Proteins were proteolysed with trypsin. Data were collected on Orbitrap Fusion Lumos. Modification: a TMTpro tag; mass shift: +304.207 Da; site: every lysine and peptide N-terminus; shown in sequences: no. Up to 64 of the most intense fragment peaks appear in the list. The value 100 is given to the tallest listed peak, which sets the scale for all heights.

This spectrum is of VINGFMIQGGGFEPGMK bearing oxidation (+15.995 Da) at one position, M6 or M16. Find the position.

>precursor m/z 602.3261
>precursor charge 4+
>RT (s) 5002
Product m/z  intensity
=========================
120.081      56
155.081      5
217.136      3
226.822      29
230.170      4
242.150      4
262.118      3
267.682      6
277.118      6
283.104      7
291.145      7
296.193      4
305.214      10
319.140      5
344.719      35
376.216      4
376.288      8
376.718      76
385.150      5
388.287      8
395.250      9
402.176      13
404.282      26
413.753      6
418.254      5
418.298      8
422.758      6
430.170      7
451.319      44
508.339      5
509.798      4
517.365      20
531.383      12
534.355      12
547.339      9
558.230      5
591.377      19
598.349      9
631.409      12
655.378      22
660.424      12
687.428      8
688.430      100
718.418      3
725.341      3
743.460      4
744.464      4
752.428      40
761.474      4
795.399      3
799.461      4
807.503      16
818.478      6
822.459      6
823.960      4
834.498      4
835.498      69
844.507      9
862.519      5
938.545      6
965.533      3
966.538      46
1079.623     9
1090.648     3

The peptide is VINGFMIQGGGFEPGM[+15.9949]K; the site is M16. M16 fits y4++ at 376.718, y4 at 752.428 and b6 at 966.538; the alternative, M6, fails to.

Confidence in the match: 0.99
Identified fragments:
451.319	y1
598.349	y2
655.378	y3
752.428	y4
376.718	y4++
404.282	b1
517.365	b2
631.409	b3
688.430	b4
835.498	b5
966.538	b6
1079.623	b7
534.355	y2-CH4SO
591.377	y3-CH4SO
344.719	y4-CH4SO++
818.478	b5-NH3
376.288	a1
807.503	a5
938.545	a6
155.081	internal-PG
242.150	internal-IQ
262.118	internal-GGF
277.118	internal-FE
319.140	internal-NGF
120.081	imm(F)
305.214	tag ion